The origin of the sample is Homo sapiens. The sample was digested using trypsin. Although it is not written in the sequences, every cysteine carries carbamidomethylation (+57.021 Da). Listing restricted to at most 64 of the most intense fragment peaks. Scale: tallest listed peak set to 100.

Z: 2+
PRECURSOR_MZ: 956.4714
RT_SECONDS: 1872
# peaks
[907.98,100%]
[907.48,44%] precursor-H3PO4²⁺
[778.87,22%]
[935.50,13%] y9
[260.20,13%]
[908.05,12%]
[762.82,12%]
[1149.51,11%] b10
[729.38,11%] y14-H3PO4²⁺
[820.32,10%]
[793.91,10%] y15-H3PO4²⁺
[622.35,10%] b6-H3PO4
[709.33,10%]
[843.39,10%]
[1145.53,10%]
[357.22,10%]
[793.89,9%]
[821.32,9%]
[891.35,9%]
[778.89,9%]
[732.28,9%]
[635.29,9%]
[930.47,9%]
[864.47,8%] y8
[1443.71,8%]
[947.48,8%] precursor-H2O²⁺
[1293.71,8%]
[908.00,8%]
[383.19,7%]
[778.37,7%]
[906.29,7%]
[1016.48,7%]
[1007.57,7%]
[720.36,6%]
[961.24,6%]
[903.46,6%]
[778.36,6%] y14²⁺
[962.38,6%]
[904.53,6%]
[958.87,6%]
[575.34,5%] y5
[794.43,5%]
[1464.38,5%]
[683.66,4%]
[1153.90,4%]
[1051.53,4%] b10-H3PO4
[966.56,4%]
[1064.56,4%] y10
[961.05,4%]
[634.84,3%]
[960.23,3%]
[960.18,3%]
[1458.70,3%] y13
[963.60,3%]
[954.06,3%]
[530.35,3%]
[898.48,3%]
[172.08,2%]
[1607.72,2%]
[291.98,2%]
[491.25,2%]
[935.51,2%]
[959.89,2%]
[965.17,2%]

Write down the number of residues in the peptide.
A total of 17 residues.

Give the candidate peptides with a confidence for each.
VKEPS[Phospho]VQEATSTSDILK
Confidence: 99%

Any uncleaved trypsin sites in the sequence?
After K2; 1 in total.

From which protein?
Serine/arginine repetitive matrix protein 1 (SRRM1, Q8IYB3), residues 230 to 246.

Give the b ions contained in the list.
b10.

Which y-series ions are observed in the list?
y5, y8, y9, y10, y13 and y14.